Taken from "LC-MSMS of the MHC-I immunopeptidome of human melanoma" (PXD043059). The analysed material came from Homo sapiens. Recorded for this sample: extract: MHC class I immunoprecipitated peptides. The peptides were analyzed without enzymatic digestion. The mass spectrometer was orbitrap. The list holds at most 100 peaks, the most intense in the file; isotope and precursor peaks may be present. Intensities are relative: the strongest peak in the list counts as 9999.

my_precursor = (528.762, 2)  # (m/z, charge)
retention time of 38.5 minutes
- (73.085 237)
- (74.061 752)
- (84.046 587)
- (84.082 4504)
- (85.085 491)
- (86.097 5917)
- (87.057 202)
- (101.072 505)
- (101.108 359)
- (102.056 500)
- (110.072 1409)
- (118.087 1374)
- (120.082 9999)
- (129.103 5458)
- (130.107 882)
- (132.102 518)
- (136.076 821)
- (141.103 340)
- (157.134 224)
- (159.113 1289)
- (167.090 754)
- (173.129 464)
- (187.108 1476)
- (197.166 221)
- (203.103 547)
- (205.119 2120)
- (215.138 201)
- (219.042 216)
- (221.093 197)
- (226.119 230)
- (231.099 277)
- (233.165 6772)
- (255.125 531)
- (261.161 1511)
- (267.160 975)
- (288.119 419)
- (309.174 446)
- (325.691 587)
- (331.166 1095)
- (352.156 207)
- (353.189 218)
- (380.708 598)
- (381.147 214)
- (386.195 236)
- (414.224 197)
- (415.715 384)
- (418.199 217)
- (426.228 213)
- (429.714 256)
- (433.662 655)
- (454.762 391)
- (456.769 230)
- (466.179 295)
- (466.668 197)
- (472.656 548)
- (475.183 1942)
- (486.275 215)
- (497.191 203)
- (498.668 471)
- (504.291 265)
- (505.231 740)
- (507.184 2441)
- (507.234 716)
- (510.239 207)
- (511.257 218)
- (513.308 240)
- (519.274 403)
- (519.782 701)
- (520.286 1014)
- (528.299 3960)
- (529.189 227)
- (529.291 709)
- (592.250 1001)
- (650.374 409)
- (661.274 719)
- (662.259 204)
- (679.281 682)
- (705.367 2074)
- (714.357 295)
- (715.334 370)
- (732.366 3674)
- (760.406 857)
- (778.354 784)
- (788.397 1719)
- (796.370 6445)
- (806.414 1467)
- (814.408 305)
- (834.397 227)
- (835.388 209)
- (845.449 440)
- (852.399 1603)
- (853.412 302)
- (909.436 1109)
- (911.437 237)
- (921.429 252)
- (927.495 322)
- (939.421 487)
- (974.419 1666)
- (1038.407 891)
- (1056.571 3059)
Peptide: FLSRSNM[+15.9949]SV [99%]
Mods: oxidation on M7
Formula: C44H73N13O15S
Monoisotopic mass: 1055.5070 Da
Matched intensity: 45%
Taxon: Homo sapiens
Annotated peaks: 86.097 -> imm(L/I), 87.057 -> imm(N), 118.087 -> y1, 120.082 -> imm(F), 187.108 -> y2-H2O, 205.119 -> y2, 233.165 -> a2, 261.161 -> b2, 352.156 -> y3, 353.189 -> b6^2+, 418.199 -> b7-NH3^2+, 486.275 -> b4-H2O, 504.291 -> b4, 705.367 -> b6, 732.366 -> y7-CH4SO, 778.354 -> y7-H2O, 796.370 -> y7, 834.397 -> b7-H2O, 835.388 -> b7-NH3, 845.449 -> y8-CH4SO, 852.399 -> b7, 909.436 -> y8, 911.437 -> a8, 921.429 -> b8-H2O, 939.421 -> b8